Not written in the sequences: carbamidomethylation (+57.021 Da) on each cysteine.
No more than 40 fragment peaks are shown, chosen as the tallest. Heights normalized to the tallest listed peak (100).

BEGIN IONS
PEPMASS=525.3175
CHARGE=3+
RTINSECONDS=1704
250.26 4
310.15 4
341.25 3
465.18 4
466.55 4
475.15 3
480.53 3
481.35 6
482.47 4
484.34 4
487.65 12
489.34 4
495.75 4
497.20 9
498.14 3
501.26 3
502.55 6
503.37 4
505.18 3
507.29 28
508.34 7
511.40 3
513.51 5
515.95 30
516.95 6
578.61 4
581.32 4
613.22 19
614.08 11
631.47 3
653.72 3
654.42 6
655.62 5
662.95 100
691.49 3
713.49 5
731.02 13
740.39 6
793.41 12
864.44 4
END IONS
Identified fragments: y6 at 713.49, y10^2 at 613.22, y11^2 +V at 662.95, y12^2 +K(+8) at 731.02, y12^3 at 487.65, b2 +IK(+8) at 250.26
Suggested sequence: IK(+8)VYVNK(+8)VEQTTK(+8) [almost certain, 99%]
Theoretical neutral mass: 1572.9301 Da | Intensity explained: 43% | Bonds covered: 4 of 12 | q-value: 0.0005 | Neutral mass: 1572.931 Da | Order not fixed by the main ion series: Y4-K7, V8-K13

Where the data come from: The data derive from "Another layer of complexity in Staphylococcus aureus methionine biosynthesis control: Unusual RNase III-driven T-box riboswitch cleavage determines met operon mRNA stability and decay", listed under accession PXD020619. Species sampled: Staphylococcus aureus subsp. aureus str. Newman. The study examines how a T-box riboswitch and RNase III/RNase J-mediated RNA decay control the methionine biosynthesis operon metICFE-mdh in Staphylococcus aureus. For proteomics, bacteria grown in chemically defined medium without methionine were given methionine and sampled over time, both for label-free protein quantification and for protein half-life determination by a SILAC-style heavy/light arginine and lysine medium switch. Proteolysis was carried out with trypsin. Fragmentation was done with CID. Low-resolution MS/MS; allow 0.5 m/z on fragment masses.